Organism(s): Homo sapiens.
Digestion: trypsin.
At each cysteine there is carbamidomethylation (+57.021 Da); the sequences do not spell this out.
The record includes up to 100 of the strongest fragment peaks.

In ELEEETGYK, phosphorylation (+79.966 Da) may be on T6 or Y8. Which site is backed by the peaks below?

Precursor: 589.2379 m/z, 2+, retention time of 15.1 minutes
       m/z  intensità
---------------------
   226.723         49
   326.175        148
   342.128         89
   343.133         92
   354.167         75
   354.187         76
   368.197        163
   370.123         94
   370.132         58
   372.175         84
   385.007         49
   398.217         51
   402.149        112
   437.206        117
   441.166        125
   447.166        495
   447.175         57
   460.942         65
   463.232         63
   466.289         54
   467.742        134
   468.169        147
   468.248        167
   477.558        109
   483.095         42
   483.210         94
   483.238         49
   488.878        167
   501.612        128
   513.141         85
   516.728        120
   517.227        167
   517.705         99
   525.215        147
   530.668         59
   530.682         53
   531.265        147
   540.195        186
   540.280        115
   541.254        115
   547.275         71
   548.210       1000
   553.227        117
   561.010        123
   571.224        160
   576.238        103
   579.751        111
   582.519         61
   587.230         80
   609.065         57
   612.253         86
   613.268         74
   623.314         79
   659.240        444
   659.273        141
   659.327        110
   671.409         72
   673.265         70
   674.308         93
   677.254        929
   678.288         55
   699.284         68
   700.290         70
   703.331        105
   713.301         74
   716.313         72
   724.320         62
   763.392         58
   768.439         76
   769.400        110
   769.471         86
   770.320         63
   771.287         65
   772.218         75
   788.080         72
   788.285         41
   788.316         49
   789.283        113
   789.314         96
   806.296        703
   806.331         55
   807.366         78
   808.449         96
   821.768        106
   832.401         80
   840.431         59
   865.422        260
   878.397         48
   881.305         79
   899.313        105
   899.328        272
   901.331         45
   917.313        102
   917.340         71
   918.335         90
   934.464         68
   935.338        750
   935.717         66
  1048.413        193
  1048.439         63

When tested against y3 at 447.166 and b7 at 788.316, the placement at Y8 holds and the placement at T6 does not. Y8 is the modified position, so the peptide reads ELEEETGY(ph)K.

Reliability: 0.99
Ions assigned: 548.210 (y4) | 677.254 (y5) | 935.338 (y7) | 806.296 (y6) | 447.166 (y3) | 659.240 (y5-H2O) | 1048.413 (y8) | 468.169 (y7^2) | 789.283 (y6-NH3) | 483.210 (b4-H2O) | 612.253 (b5-H2O) | 372.175 (b3) | 354.167 (b3-H2O) | 713.301 (b6-H2O) | 917.340 (y7-H2O) | 770.320 (b7-H2O) | 788.316 (b7) | 788.285 (y6-H2O)